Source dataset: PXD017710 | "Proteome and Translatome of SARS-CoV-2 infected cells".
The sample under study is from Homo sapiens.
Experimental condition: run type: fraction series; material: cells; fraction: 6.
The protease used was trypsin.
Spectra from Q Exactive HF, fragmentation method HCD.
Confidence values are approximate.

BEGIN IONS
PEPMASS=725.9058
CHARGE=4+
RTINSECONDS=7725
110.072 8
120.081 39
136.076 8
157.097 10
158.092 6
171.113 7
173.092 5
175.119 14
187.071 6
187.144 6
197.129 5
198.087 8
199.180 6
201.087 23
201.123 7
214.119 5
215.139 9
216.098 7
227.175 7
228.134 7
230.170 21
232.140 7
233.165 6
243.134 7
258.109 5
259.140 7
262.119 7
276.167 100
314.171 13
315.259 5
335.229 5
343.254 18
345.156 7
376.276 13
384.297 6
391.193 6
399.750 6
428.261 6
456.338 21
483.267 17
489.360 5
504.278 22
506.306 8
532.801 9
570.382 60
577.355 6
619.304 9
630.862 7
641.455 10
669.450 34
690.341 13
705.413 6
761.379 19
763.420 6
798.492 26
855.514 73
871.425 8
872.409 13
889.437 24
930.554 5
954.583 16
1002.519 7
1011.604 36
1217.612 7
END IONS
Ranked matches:
1. [TMT6plex]-LINVEGVGVAELLFNTIQAADIDTR | 99%
Modifications: a TMT 6/10/11-plex tag on the N-terminus
Molecular formula: C126[13C]4H215N32[15N]O41
Calculated mass: 2899.5858 Da
Intensity explained: 84%
Cleavages seen: 18 of 24
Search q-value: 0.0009
From protein: Actin-related protein 2 (ACTR2, P61160)
Location: 270-294
Species: Homo sapiens
Measured neutral mass: 2899.594 Da
Termini: one end was not made by the enzyme
Order taken from the database: V9-F14, N15-T16
Annotation:
m/z 175.119: y(1)
m/z 276.167: y(2)
m/z 391.193: y(3)
m/z 504.278: y(4)
m/z 619.304: y(5)
m/z 690.341: y(6)
m/z 761.379: y(7)
m/z 889.437: y(8)
m/z 1002.519: y(9)
m/z 1217.612: y(11)
m/z 343.254: b(1)
m/z 456.338: b(2)
m/z 570.382: b(3)
m/z 669.450: b(4)
m/z 798.492: b(5)
m/z 855.514: b(6)
m/z 954.583: b(7)
m/z 1011.604: b(8)
m/z 158.092: y(1)-NH3
m/z 259.140: y(2)-NH3
m/z 871.425: y(8)-H2O
m/z 872.409: y(8)-NH3
m/z 315.259: a(1)
m/z 641.455: a(4)
m/z 157.097: GV internal
m/z 171.113: VA internal
m/z 173.092: AE-CO internal
m/z 187.071: EG internal
m/z 187.144: TI-CO internal
m/z 197.129: TI-H2O internal
m/z 198.087: NT-H2O internal
m/z 199.180: LL-CO internal
m/z 201.087: AE internal
m/z 214.119: NV internal
m/z 215.139: TI internal
m/z 216.098: NT internal
m/z 227.175: LL internal
m/z 228.134: IN internal
m/z 243.134: EL internal
m/z 258.109: AAD internal
m/z 262.119: FN internal
m/z 314.171: AEL internal
m/z 120.081: immonium F
m/z 230.170: whole tag